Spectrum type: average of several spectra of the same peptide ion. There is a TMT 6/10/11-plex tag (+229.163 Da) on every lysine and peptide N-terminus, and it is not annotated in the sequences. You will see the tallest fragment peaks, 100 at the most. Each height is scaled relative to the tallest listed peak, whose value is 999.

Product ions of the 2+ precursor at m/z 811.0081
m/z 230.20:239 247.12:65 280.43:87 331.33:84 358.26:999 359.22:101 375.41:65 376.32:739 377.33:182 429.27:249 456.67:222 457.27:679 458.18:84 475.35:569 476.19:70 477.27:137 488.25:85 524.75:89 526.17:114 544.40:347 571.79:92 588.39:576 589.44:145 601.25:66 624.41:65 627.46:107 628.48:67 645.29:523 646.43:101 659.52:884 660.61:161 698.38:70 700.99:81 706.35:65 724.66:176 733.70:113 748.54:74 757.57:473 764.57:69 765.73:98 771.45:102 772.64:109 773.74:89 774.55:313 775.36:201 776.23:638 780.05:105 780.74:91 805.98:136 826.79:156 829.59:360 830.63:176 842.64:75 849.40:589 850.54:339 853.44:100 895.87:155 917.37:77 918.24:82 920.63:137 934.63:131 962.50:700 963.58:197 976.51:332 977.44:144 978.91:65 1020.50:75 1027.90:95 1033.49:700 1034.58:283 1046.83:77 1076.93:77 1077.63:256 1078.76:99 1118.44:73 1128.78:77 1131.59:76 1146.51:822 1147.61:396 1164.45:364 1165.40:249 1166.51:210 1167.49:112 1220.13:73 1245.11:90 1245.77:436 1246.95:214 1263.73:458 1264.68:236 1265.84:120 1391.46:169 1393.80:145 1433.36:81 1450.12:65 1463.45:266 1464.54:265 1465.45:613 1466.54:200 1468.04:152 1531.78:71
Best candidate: QVSTFGLALVK
Probability: 0.99
Runners-up: none found
Mods: only the fixed ones
Calculated monoisotopic mass: 1620.0016 Da
Share of listed intensity explained: 63%
Cleavages seen: 10 of 10
Residues the ladder does not order: none
What each peak is: 376.32 y(1); 475.35 y(2); 588.39 y(3); 659.52 y(4); 772.64 y(5); 829.59 y(6); 976.51 y(7); 1077.63 y(8); 1164.45 y(9); 1263.73 y(10); 358.26 b(1); 457.27 b(2); 544.40 b(3); 645.29 b(4); 849.40 b(6); 962.50 b(7); 1033.49 b(8); 1146.51 b(9); 1245.77 b(10); 526.17 b(3)-H2O; 627.46 b(4)-H2O; 1128.78 b(9)-H2O; 429.27 a(2); 359.22 b(1) isotope; 377.33 y(1) isotope; 458.18 b(2) isotope; 476.19 y(2) isotope; 589.44 y(3) isotope; 646.43 b(4) isotope; 660.61 y(4) isotope; 830.63 y(6) isotope; 850.54 b(6) isotope; 963.58 b(7) isotope; 977.44 y(7) isotope; 1034.58 b(8) isotope; 1078.76 y(8) isotope; 1147.61 b(9) isotope; 1165.40 y(9) isotope; 1246.95 b(10) isotope; 1264.68 y(10) isotope

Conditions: Sample: Zea mays. Peptides were fragmented with CID. Fragments were measured at unit resolution, so match them within 0.5 m/z.